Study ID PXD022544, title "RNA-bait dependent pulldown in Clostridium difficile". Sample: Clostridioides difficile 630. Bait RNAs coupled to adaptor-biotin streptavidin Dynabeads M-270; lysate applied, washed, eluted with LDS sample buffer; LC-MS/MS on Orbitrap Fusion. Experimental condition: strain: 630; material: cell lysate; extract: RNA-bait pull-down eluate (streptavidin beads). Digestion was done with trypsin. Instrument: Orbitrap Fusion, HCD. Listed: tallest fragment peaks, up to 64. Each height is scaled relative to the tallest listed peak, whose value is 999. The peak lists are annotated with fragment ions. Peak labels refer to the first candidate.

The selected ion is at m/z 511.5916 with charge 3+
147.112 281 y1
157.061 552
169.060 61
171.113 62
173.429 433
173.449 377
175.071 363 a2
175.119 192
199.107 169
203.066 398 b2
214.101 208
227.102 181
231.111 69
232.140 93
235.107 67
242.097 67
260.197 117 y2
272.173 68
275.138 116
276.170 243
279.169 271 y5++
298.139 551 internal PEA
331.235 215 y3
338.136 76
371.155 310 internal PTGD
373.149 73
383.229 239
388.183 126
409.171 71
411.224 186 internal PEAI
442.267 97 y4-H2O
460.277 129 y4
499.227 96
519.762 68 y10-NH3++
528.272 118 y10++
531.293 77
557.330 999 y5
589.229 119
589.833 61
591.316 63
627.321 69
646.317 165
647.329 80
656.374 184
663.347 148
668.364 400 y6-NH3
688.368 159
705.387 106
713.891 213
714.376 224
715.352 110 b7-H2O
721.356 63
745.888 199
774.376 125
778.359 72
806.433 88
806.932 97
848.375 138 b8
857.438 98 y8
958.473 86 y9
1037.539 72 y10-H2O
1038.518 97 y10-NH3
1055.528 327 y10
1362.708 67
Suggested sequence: SDFKPTGDQPEAIK
Assignment confidence: almost certain
Modified residues: none | Theoretical neutral mass: 1531.7518 Da | Precursor error: +0.7 ppm | Share of listed intensity explained: 47% | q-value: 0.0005 | Source protein: UvrABC system protein B (uvrB, Q180R0) | Residues: 7-20 | Protein's organism: Clostridioides difficile | Observed mass: 1531.753 Da | Stretches of unproven order: S1-D2, F3-K4, G7-D8